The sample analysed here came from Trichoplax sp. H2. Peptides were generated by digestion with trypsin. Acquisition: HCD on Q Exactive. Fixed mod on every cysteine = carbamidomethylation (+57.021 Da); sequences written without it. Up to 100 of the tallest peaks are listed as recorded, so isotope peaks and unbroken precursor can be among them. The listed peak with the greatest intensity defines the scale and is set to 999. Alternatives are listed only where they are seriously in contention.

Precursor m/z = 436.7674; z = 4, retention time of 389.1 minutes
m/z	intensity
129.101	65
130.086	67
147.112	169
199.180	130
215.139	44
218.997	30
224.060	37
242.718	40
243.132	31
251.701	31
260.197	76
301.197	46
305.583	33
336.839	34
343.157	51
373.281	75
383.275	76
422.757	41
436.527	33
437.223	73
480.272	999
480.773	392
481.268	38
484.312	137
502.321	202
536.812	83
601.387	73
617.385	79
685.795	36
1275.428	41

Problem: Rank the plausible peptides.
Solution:
1. IIRPHLNDLAVELIK [99%]

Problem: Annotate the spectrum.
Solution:
129.101	y1-H2O+
130.086	y1-NH3+
147.112	y1+
199.180	a2+
215.139	int. EL-CO
243.132	int. EL
260.197	y2+
301.197	y5++
343.157	int. LND
373.281	y3+
383.275	b3+
422.757	b7++
480.272	b8++
480.773	b8++ iso1
484.312	y4-H2O+
502.321	y4+
536.812	b9++
601.387	y5+
617.385	b5+

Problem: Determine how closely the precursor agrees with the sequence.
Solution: The deviation from the calculated m/z of 436.7674 is -0.1 ppm.